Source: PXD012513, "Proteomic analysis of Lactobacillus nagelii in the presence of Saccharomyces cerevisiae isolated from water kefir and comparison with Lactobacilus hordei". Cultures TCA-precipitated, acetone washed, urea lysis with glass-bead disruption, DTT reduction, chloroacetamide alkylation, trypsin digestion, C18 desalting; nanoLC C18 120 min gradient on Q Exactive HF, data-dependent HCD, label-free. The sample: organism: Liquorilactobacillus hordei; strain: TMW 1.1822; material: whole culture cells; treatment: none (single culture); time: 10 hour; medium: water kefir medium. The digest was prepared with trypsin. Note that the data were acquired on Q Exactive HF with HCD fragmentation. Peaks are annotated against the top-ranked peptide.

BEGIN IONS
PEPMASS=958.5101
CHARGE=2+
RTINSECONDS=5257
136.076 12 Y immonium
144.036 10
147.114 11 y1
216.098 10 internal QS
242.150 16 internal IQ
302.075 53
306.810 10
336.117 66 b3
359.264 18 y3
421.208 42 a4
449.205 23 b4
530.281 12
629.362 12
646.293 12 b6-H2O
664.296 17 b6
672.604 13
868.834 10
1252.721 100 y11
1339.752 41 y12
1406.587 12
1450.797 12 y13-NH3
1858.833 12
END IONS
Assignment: YGDIQSPQINAEQILVK (fairly confident, 90%)
Calculated mass: 1915.0051 Da | Mass error: +0.3 ppm | Intensity explained: 73% | Cleavages seen: 6 of 16 | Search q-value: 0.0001 | Protein match: Alcohol dehydrogenase (BSQ49_10035, A0A3S6QR23) | Position in protein: 17-33 | Species: Liquorilactobacillus hordei | Neutral mass: 1915.006 Da